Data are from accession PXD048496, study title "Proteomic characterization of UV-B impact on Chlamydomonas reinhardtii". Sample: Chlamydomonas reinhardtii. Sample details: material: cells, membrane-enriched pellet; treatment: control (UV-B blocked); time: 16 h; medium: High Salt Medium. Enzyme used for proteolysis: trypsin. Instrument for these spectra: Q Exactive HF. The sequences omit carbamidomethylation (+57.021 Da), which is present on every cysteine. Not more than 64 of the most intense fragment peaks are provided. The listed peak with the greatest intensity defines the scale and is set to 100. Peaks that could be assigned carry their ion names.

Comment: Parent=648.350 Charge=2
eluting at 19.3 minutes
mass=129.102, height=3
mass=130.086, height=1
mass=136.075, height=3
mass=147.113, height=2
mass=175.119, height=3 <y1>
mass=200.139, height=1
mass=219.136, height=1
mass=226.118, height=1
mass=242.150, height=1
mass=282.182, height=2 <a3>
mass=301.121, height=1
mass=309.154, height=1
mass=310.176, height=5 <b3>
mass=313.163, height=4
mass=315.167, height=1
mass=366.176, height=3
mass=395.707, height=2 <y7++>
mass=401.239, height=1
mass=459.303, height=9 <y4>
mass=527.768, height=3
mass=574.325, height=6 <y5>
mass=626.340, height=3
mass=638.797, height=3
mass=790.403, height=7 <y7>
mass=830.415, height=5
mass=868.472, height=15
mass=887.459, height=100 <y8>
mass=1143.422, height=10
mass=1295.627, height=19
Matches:
1) [-17.0265]-QVVVPTDDGKVR: very strong
Mods: cyclisation to pyroglutamate on the N-terminus; Intensity explained: 61%; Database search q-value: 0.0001; Taxon: Chlamydomonas reinhardtii; Residues whose order the peaks leave open: Q1-V3, T6-D7, G9-V11